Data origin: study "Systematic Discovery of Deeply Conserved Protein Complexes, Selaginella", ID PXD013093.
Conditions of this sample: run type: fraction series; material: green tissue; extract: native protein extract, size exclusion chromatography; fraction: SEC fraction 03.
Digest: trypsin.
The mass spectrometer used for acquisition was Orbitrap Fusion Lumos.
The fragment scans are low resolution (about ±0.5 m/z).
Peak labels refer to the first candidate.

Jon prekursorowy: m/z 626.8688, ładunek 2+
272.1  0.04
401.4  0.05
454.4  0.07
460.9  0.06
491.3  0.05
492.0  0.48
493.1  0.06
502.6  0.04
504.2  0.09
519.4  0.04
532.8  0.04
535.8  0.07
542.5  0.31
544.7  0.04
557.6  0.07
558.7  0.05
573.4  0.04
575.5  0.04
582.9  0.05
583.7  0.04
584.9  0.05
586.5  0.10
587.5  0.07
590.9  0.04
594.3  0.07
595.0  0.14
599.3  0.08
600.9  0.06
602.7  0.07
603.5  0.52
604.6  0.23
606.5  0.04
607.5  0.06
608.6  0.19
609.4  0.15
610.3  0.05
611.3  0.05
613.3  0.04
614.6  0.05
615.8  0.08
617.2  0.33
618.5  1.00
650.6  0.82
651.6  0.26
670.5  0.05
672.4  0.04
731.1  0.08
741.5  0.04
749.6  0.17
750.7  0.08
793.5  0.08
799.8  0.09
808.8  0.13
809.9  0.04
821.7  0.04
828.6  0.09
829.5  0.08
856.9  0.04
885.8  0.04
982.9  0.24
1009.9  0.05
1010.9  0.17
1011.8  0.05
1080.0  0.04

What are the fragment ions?
454.4  y4
650.6  y6
749.6  y7
1010.9  y9
504.2  b4
603.5  b5
799.8  b7
1009.9  b9
586.5  b5-NH3
604.6  b5 iso1
651.6  y6 iso1
750.7  y7 iso1
1011.8  y9 iso1

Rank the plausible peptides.
IENFVPVPLPK
How sure: confident, 99%

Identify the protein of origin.
HP domain-containing protein (SELMODRAFT_235997, D8T3Y5), residues 26 to 36; the same sequence is also encoded elsewhere (other genes: 1).

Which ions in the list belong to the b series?
b4, b5, b7 and b9.

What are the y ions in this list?
y4, y6, y7 and y9.